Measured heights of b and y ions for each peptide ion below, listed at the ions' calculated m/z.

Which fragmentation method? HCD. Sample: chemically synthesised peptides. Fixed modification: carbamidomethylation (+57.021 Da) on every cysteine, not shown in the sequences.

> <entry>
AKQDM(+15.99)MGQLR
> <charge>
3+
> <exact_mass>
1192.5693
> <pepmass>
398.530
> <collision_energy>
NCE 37
"m/e","Abund %","annotation"
"175.119","100","y1+"
"200.139","12","b2+"
"288.203","16","y2+"
"328.198","5","b3+"
"376.183","14","y6++"
"416.262","19","y3+"
"443.225","19","b4+"
"473.283","87","y4+"
"604.324","25","y5+"

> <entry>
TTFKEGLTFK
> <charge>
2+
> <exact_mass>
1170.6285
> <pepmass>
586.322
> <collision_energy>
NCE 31
"m/e","Abund %","annotation"
"147.113","40","y1+"
"203.103","46","b2+"
"294.181","36","y2+"
"395.229","20","y3+"
"411.740","19","y7++"
"478.266","2","b4+"
"485.274","66","y8++"
"535.798","47","y9++"
"565.334","38","y5+"
"607.309","10","b5+"
"664.330","3","b6+"
"694.377","79","y6+"
"777.414","11","b7+"
"822.472","74","y7+"
"878.462","12","b8+"
"969.540","100","y8+"
"1025.530","3","b9+"
"1070.588","6","y9+"

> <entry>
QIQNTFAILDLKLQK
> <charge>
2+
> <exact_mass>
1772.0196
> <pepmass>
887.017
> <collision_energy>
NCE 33
"m/e","Abund %","annotation"
"147.113","28","y1+"
"242.150","78","b2+"
"275.171","32","y2+"
"370.208","30","b3+"
"388.255","58","y3+"
"516.350","62","y4+"
"629.434","91","y5+"
"744.461","63","y6+"
"857.545","80","y7+"
"970.630","66","y8+"
"1041.667","100","y9+"
"1188.735","77","y10+"
"1257.684","17","b11+"
"1289.783","46","y11+"
"1385.779","11","b12+"
"1403.826","55","y12+"
"1531.884","23","y13+"

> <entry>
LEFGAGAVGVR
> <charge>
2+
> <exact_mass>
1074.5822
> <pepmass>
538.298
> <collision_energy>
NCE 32
"m/e","Abund %","annotation"
"175.119","6","y1+"
"243.134","53","b2+"
"251.161","1","y5++"
"274.187","1","y2+"
"315.190","1","y7++"
"331.209","10","y3+"
"343.701","1","y8++"
"390.202","2","b3+"
"417.235","4","y9++"
"430.277","10","y4+"
"447.224","1","b4+"
"501.314","8","y5+"
"518.261","1","b5+"
"558.336","40","y6+"
"629.373","22","y7+"
"646.320","1","b7+"
"686.394","65","y8+"
"833.463","100","y9+"
"962.505","10","y10+"